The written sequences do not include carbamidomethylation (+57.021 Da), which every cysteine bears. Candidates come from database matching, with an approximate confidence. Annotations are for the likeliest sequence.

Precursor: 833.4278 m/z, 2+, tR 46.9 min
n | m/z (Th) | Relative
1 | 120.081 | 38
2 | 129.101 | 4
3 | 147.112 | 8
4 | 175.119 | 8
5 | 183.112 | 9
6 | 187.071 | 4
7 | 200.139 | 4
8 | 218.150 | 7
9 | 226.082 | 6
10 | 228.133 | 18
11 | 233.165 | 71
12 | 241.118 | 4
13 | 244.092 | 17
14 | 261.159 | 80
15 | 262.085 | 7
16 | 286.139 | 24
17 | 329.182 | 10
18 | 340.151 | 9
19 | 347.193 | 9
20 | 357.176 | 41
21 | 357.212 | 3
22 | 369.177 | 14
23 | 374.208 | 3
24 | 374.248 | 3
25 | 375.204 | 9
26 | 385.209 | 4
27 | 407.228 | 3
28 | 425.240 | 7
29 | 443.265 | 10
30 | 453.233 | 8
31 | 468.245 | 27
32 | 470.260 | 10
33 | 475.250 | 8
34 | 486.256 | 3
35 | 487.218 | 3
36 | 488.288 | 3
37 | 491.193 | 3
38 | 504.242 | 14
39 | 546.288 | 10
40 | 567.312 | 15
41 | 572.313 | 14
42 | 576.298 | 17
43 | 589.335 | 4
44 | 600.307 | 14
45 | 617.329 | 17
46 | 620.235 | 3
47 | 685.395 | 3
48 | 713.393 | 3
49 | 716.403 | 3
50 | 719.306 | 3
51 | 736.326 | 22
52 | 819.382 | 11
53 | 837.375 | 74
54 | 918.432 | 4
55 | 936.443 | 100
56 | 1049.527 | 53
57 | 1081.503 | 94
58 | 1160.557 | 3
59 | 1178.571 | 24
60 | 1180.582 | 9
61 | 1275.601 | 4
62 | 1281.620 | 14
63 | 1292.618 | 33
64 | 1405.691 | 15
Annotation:
120.081 immonium F
129.101 y1-H2O
147.112 y1
200.139 y2-H2O
218.150 y2
226.082 internal-NE-H2O
228.133 internal-LN
233.165 a2
244.092 internal-NE
261.159 b2
262.085 internal-TC
329.182 y3-H2O
347.193 y3
357.176 internal-LNE
375.204 internal-FLN
470.260 internal-LNEI
475.250 y4
488.288 b4
491.193 internal-TCTQ
504.242 internal-FLNE
576.298 y5
589.335 a5
600.307 b5-NH3
617.329 b5
713.393 b6-NH3
719.306 y6-NH3
736.326 y6
837.375 y7
918.432 y8-H2O
936.443 y8
1049.527 y9
1160.557 y10-H2O
1178.571 y10
1292.618 y11
1405.691 y12
Candidates: {"LFLNEIVTCTQEAK": "99%"}
Modified residues: only the fixed ones
Monoisotopic mass: 1664.8444 Da
Protein: leucine--tRNA ligase (TGGT1_292080, S7UPR1)
Location: 971-984
Taxon: Toxoplasma gondii
Residues the ladder does not order: L1-F2

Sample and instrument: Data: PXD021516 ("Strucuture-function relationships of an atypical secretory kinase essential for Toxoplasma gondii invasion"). The sample was sourced from Toxoplasma gondii GT1. Proteins were cut into peptides with trypsin. The mass spectrometer used for acquisition was Q Exactive Plus.